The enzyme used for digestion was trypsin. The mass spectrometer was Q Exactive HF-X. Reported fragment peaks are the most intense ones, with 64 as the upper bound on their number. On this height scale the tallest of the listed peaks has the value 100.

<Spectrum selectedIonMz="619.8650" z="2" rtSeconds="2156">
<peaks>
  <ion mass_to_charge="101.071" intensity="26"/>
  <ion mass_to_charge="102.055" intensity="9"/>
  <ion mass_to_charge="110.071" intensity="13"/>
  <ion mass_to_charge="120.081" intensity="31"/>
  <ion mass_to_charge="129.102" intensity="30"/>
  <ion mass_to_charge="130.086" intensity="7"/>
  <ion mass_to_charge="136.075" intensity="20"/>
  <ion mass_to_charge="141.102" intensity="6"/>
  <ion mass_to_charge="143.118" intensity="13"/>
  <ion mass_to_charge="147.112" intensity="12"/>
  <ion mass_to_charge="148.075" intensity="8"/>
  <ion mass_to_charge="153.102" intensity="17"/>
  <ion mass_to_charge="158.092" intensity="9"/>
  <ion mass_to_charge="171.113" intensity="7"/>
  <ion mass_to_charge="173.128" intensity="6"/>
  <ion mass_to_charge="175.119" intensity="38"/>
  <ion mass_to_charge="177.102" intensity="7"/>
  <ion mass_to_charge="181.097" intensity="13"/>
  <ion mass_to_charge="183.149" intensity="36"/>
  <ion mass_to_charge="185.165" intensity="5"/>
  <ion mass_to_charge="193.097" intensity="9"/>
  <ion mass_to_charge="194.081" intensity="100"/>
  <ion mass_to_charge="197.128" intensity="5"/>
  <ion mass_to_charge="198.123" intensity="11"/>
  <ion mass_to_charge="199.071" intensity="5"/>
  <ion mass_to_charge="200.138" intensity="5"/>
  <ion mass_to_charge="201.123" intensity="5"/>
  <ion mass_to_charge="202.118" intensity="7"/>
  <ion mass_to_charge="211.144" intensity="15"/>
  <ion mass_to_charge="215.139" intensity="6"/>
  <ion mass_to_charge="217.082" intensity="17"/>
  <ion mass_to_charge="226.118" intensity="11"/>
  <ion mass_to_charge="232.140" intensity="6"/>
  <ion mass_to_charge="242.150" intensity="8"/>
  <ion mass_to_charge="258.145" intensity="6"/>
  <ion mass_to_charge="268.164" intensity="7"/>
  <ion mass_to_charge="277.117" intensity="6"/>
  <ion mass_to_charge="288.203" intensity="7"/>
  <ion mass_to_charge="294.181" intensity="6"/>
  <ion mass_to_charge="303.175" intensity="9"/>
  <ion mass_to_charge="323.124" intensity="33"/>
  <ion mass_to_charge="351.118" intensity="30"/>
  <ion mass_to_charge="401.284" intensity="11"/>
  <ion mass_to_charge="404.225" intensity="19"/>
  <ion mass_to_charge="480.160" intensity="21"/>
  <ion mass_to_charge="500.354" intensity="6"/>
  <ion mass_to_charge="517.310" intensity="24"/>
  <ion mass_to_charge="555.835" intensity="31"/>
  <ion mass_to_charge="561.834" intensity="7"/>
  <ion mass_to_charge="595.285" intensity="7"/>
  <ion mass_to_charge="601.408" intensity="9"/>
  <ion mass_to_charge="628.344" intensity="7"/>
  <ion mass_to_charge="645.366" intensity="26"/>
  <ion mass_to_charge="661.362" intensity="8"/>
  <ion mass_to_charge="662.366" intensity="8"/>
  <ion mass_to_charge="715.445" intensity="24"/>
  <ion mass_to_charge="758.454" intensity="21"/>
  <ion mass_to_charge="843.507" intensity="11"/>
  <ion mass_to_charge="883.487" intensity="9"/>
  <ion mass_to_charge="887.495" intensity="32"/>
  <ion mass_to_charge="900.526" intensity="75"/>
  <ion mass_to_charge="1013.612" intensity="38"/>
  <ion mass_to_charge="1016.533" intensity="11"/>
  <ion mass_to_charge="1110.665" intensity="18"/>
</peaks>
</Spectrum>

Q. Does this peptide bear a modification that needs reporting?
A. Yes; carbamidomethylation on the N-terminus.

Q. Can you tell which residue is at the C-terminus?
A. Arginine (R)

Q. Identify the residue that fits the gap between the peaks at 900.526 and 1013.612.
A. The gap is 113.086, which matches leucine or isoleucine (L/I), residue mass 113.084.

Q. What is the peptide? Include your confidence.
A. (+57.02)-APLGQNTVLLR, 85%

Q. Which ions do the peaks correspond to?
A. 101.071 a1+, 158.092 y1-NH3+, 175.119 y1+, 198.123 a2+, 226.118 b2+, 268.164 int(PLG), 288.203 y2+, 401.284 y3+, 500.354 y4+, 555.835 y10++, 601.408 y5+, 715.445 y6+, 843.507 y7+, 900.526 y8+, 1013.612 y9+, 1110.665 y10+